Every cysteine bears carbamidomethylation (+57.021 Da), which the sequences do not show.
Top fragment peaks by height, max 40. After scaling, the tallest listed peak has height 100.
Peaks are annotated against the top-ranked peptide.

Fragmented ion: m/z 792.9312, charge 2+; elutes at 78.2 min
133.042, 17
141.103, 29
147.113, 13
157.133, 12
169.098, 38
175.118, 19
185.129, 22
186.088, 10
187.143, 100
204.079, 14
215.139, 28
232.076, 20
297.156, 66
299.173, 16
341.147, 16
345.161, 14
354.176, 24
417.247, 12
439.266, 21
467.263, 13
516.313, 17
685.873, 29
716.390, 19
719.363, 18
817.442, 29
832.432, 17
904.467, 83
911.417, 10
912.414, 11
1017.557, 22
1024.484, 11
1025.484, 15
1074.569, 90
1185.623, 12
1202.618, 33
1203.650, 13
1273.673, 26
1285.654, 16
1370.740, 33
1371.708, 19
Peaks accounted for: 141.103 -> PA-CO internal, 169.098 -> PA internal, 175.118 -> y1, 186.088 -> QG internal, 187.143 -> a2, 215.139 -> b2, 297.156 -> PAQ internal, 299.173 -> QGL internal, 354.176 -> PAQG internal, 417.247 -> y3, 467.263 -> PAQGL internal, 516.313 -> y4, 685.873 -> y13++, 716.390 -> y6, 817.442 -> y7, 904.467 -> y8, 1017.557 -> y9, 1074.569 -> y10, 1185.623 -> y11-NH3, 1202.618 -> y11, 1273.673 -> y12, 1370.740 -> y13
Peptide call: TLPAQGLSTAEVLER
Conf.: confident, 99%
Close rivals: none found
Mods: none
Chemical formula: C68H117N19O24
Calculated monoisotopic mass: 1583.8519 Da
Mass error: -2.5 ppm
Share of listed intensity explained: 73%
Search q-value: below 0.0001
From protein: Sphingosine-1-phosphate lyase 1 (Sgpl1, Q8CHN6)
Location: 115-129

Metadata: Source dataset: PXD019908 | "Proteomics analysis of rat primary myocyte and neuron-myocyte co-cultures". Derived from Rattus norvegicus. Proteolysis: trypsin. Acquired on Q Exactive.